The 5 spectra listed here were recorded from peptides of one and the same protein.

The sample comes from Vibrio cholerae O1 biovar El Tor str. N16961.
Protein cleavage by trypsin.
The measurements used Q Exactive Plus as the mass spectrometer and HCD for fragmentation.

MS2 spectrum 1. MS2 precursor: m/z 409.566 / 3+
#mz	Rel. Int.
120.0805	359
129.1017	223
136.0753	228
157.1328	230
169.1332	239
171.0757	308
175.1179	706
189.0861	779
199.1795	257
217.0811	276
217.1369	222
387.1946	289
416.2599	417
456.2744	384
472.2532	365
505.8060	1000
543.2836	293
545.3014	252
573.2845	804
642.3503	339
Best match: SEVRLPEGALR
P(correct): 99%
Peaks accounted for: 505.8060 y9 2+; 189.0861 a2; 175.1179 y1; 416.2599 y4; 456.2744 y8 2+; 472.2532 b4; 642.3503 y6; 217.0811 b2; 545.3014 y5

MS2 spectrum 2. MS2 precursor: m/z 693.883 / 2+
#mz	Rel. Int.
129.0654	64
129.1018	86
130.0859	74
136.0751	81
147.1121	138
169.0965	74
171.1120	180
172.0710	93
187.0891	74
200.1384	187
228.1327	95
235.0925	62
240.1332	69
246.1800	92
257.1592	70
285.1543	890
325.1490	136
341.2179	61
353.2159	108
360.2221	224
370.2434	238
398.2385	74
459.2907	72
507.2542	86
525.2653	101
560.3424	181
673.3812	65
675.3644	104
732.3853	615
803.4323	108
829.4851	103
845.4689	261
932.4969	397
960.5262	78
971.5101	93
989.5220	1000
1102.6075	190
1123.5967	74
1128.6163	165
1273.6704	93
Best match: IGNLGSLGDTVNVK
P(correct): 99%
Peaks accounted for: 989.5220 y10; 285.1543 b3; 732.3853 y7; 932.4969 y9; 845.4689 y8; 370.2434 a4; 360.2221 y3; 1102.6075 y11; 200.1384 internal-NL-CO; 560.3424 y5; 171.1120 b2; 147.1121 y1; 675.3644 y6; 525.2653 b6-NH3; 228.1327 internal-NL; 172.0710 internal-GN; 971.5101 y10-H2O; 1273.6704 y13; 246.1800 y2; 129.1018 y1-H2O; 398.2385 b4; 130.0859 y1-NH3; 459.2907 y4; 257.1592 a3

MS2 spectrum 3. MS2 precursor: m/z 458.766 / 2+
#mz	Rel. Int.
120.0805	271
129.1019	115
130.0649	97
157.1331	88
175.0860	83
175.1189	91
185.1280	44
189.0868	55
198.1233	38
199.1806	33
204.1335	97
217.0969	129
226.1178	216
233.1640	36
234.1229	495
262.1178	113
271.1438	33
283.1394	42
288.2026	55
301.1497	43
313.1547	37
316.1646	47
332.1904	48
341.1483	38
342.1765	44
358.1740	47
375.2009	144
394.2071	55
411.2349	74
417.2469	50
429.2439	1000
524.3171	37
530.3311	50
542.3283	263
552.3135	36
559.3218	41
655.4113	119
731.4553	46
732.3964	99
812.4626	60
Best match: NFLIPQGK
P(correct): 99%
Peaks accounted for: 429.2439 y4; 234.1229 a2; 120.0805 imm. F; 542.3283 y5; 226.1178 internal-PQ; 375.2009 b3; 655.4113 y6; 129.1019 y1-H2O; 262.1178 b2; 204.1335 y2; 411.2349 y4-H2O; 332.1904 y3; 358.1740 b3-NH3; 283.1394 internal-PQG; 198.1233 internal-PQ-CO

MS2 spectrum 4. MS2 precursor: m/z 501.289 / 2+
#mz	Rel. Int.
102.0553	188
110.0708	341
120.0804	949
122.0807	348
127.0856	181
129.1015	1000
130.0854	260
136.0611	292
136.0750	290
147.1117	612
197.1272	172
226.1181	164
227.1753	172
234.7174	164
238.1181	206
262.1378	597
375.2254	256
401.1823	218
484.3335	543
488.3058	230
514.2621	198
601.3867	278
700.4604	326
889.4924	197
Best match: (+42.01)-MQVILLDK
P(correct): 99%
Peaks accounted for: 129.1015 y1-H2O; 147.1117 y1; 262.1378 y2; 700.4604 y6; 601.3867 y5; 130.0854 y1-NH3; 375.2254 y3; 488.3058 y4; 401.1823 b3; 514.2621 b4

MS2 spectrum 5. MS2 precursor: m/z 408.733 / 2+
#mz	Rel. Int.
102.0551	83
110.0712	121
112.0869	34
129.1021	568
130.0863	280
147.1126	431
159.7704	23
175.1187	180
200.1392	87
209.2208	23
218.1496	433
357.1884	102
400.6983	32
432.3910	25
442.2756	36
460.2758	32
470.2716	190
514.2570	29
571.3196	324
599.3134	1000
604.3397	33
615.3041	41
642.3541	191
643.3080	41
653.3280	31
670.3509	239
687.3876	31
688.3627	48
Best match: RAELEAK
P(correct): 98%
Peaks accounted for: 599.3134 b5; 129.1021 y1-H2O; 218.1496 y2; 147.1126 y1; 571.3196 a5; 130.0863 y1-NH3; 670.3509 b6; 642.3541 a6; 470.2716 b4; 357.1884 b3; 200.1392 y2-H2O; 102.0551 imm. E; 442.2756 a4; 112.0869 imm. R-NH3; 460.2758 y4; 653.3280 b6-NH3

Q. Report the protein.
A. Large ribosomal subunit protein bL9 (rplI, Q9KUY9).

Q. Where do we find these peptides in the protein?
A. MQVILLDK (1-8), IGNLGSLGDTVNVK (9-22), NFLIPQGK (28-35), RAELEAK (51-57), SEVRLPEGALR (113-123).

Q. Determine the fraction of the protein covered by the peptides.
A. The covered part amounts to 48 of 149 residues (32%).